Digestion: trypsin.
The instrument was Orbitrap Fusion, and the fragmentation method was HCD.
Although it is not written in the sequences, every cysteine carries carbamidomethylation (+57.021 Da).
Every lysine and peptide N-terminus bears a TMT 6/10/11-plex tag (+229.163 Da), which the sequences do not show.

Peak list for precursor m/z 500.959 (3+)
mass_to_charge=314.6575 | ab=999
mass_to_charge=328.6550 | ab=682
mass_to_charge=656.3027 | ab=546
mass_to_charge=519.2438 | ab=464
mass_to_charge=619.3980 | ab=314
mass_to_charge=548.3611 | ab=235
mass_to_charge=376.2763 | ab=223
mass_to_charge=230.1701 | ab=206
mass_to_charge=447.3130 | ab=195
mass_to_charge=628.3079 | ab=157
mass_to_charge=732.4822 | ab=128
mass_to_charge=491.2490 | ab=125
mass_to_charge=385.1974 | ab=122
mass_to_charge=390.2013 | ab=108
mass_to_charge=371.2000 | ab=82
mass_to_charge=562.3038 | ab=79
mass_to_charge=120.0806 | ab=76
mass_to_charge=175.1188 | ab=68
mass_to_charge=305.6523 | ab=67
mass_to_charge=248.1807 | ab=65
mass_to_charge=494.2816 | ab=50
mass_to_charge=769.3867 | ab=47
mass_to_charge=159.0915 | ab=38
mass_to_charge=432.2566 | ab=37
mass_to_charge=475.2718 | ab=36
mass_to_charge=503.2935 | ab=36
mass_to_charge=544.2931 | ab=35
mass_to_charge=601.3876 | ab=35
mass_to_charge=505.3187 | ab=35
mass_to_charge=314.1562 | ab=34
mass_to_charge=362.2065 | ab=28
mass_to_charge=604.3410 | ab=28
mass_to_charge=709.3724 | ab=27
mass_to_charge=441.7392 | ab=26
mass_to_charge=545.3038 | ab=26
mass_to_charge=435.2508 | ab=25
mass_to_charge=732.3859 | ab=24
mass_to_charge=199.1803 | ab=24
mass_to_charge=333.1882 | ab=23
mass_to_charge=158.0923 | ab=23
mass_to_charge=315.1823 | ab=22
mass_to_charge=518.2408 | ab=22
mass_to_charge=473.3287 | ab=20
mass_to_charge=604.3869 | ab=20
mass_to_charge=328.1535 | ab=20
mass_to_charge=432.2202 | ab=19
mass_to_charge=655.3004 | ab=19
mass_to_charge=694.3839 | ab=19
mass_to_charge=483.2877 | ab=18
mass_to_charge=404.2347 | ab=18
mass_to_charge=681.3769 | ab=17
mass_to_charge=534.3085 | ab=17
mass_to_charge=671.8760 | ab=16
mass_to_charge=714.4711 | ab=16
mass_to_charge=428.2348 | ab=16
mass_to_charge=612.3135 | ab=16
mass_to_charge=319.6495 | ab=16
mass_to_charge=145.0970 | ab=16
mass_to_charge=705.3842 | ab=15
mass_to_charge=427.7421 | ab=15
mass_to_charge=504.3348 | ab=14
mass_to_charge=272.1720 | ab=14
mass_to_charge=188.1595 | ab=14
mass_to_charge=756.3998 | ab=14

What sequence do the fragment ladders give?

The precursor appears at m/z 500.959 with charge 3+; its neutral mass is 1499.855 Da.

The y series goes from the C-terminus, and its starting value is water plus a proton (19.018):
y1 376.2763: +357.2585 = K(+229.16)
y2 447.3130: +71.0367 = A
y3 548.3611: +101.0481 = T
y4 619.3980: +71.0369 = A
y5 732.4822: +113.0842 = L/I
From the last y ion to the intact peptide (MH+): 768.38 = residues not identified by this step

We read the b series from the N-terminus, starting from a proton (1.007):
b1 390.2013: +389.1940 = C(+57.02) with the terminal +229.16
b2 519.2438: +129.0425 = E
b3 656.3027: +137.0589 = H
b4 769.3867: +113.0840 = L/I

We match the spectrum to CEHLLATAK, calculated mass 1499.854 Da. These steps cannot tell L from I.

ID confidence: near certain
Peaks accounted for: [(328.6550, "b3^2+"), (656.3027, "b3"), (519.2438, "b2"), (619.3980, "y4"), (548.3611, "y3"), (376.2763, "y1"), (230.1701, "tag ion"), (447.3130, "y2"), (628.3079, "a3"), (732.4822, "y5"), (491.2490, "a2"), (385.1974, "b4^2+"), (390.2013, "b1"), (769.3867, "b4"), (601.3876, "y4-H2O"), (362.2065, "a1"), (441.7392, "b5^2+"), (714.4711, "y5-H2O"), (319.6495, "b3-H2O^2+")]